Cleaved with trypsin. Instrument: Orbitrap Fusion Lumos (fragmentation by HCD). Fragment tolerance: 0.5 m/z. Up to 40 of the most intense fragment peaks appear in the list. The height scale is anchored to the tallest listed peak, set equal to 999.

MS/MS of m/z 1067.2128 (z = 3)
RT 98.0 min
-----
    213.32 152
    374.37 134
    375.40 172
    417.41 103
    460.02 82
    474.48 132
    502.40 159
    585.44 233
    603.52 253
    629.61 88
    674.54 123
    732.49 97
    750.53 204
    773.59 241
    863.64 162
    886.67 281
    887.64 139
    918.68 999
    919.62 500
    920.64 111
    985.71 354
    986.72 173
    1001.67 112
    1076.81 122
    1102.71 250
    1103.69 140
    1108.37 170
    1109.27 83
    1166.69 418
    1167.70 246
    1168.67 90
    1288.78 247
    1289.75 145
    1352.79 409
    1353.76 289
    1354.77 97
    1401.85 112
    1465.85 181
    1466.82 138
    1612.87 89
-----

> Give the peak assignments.
y3 at 375.40 | y4 at 474.48 | y5 at 603.52 | y6 at 750.53 | y8 at 918.68 | y8++ at 460.02 | y10 at 1166.69 | y11 at 1352.79 | y12 at 1465.85 | y13 at 1612.87 | y18++ at 1108.37 | b2 at 213.32 | b7 at 773.59 | b8 at 886.67 | b9 at 985.71 | y5-H2O at 585.44 | y6-H2O at 732.49 | b8 iso1 at 887.64 | y8 iso1 at 919.62 | b9 iso1 at 986.72 | y10 iso1 at 1167.70 | y11 iso1 at 1353.76 | y12 iso1 at 1466.82

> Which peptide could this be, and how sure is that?
VLVEQGFIVPEM[+15.9949]QTFLWTM[+15.9949]PAFEVSLR (prob. 99%)

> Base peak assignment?
m/z 918.68: y8, the last 8 residues (PAFEVSLR), charge 1+.

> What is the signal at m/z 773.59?
Ion b7 is the peak at m/z 773.59: the first 7 residues (VLVEQGF), charge 1+.

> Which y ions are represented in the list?
y3, y4, y5, y6, y8, y10, y11, y12, y13 and y18.

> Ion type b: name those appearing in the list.
b2, b7, b8 and b9.